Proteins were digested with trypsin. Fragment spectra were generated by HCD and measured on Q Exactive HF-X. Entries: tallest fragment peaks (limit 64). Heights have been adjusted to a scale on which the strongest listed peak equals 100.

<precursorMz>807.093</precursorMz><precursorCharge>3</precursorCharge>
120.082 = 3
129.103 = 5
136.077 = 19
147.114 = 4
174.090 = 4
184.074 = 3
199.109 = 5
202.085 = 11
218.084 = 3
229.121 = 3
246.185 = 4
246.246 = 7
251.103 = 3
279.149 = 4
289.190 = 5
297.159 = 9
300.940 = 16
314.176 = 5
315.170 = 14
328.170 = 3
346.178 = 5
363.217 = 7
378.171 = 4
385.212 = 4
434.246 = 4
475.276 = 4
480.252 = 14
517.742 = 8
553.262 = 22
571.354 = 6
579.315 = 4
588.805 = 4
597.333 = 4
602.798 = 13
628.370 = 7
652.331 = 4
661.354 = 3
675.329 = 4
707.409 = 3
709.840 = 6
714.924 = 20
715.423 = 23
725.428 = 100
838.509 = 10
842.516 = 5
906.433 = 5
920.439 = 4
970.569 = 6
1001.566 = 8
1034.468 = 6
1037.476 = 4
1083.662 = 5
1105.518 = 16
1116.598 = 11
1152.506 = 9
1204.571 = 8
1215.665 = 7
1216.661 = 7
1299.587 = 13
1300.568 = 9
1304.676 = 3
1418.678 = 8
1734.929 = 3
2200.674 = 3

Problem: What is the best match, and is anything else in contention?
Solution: DKGVQM[Oxidation]MLDAVVDYLPGPLDVK (strong); DKGVQMM[Oxidation]LDAVVDYLPGPLDVK (very weak)
The site of the modification is ambiguous.

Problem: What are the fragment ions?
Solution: [(147.114, "y1 +K"), (246.185, "y2 +V"), (571.354, "y5 +PLD"), (628.370, "y6 +G"), (725.428, "y7 +P"), (363.217, "y7²⁺"), (838.509, "y8 +L"), (1001.566, "y9 +Y"), (1116.598, "y10 +D"), (1215.665, "y11 +V"), (675.329, "b6"), (1034.468, "b9 +MLD"), (517.742, "b9²⁺"), (1105.518, "b10 +A"), (553.262, "b10²⁺"), (1204.571, "b11 +V"), (602.798, "b11²⁺"), (652.331, "b12²⁺ +V"), (1418.678, "b13 +D"), (709.840, "b13²⁺"), (129.103, "y1-H2O"), (707.409, "y7-H2O"), (229.121, "internal LD"), (314.176, "internal VVD"), (378.171, "internal VDY"), (385.212, "internal DAVV"), (480.252, "internal PGPLD"), (136.077, "Imm-Y"), (1216.661, "y11+i")]

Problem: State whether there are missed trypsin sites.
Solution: The enzyme failed to cut after K2, giving a count of 1.

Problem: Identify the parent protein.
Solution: Elongation factor G (fusA, A0AB35FZQ1, Leuconostoc gelidum), residues 274 to 295; number of other genes with the same peptide: 1.

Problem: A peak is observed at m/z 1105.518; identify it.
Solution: The peak at m/z 1105.518 is assigned to b10, which represents the first 10 residues (DKGVQMMLDA), charge 1+.

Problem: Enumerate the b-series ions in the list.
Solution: b6, b9, b10, b11, b12 and b13.